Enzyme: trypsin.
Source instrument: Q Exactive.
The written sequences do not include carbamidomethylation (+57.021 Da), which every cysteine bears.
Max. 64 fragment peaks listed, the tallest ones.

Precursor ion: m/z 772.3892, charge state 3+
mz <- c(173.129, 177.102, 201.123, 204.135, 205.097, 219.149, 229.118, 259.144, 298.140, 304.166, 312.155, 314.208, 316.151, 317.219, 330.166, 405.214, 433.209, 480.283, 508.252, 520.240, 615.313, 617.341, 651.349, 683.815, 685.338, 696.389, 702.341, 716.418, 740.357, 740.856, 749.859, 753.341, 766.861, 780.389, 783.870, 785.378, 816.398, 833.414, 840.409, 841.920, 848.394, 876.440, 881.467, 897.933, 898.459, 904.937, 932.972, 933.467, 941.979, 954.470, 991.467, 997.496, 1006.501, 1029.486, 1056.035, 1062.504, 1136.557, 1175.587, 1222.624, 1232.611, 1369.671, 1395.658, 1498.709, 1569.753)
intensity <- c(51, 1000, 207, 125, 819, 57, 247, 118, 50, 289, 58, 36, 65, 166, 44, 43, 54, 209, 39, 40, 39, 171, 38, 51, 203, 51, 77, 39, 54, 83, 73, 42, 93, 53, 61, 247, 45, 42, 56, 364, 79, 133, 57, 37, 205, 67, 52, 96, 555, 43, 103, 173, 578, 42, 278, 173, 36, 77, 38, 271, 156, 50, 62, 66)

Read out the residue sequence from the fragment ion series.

For precursor m/z 772.3892 and charge 3+: neutral mass 2314.146 Da.

y fragments, read from the C-terminus, starting with one water and one proton (19.018):
y2 204.135: +185.117 = possibly G + K
y3 317.219: +113.084 = L/I
y4 480.283: +163.064 = Y
y5 617.341: +137.058 = H
y7 876.440: +259.099 = possibly C(+57.02) + V, or M + Q
y8 991.467: +115.027 = D
y9 1062.504: +71.037 = A
y10 1175.587: +113.083 = L/I
y11 1232.611: +57.024 = G
y12 1369.671: +137.060 = H
y13 1498.709: +129.038 = E
y14 1569.753: +71.044 = A
Mass difference, last y ion to MH+: 745.40 = residues not identified by this step

Start at 1.007 (a proton) and follow the b series from the N-terminus:
b2 205.097: +204.090 = possibly F + G
b3 304.166: +99.069 = V
b4 433.209: +129.043 = E
b5 520.240: +87.031 = S

Between the cleavages of b 520.240 and y 1569.753, by the precursor mass: 226.17 = possibly L/I + L/I

That gives [204.090]VES[226.17]AEHGLAD[259.099]HYL[185.117]; these steps do not settle the rest. L stands for leucine or isoleucine, which have the same mass.

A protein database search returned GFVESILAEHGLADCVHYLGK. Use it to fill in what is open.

GF accounts for the 204.090 gap (calc. 204.090).
IL accounts for the 226.17 gap (calc. 226.168).
C(+57.02)V accounts for the 259.099 gap (calc. 259.099).
GK accounts for the 185.117 gap (calc. 185.116).
Peptide mass: 2314.142 Da (calculated).

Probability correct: 99%
Peak labels: 177.102 a2, 205.097 b2, 1006.501 y18(2+), 941.979 y17(2+), 841.920 y15(2+), 304.166 b3, 1056.035 y19(2+), 1232.611 y11, 785.378 y14(2+), 229.118 VE internal, 480.283 y4, 201.123 SI internal, 898.459 y16(2+), 685.338 y12(2+), 997.496 y18-H2O(2+), 1062.504 y9, 617.341 y5, 317.219 y3, 1369.671 y12, 876.440 y7, 204.135 y2, 991.467 y8, 933.467 y17-NH3(2+), 740.856 y13-H2O(2+), 1175.587 y10, 749.859 y13(2+), 1569.753 y14, 316.151 VES internal, 1498.709 y13, 312.155 ESI-H2O internal, 433.209 b4, 932.972 y17-H2O(2+), 173.129 SI-CO internal, 298.140 VES-H2O internal, 330.166 ESI internal, 405.214 a4, 833.414 y15-NH3(2+), 520.240 b5, 615.313 b6-H2O, 314.208 SIL internal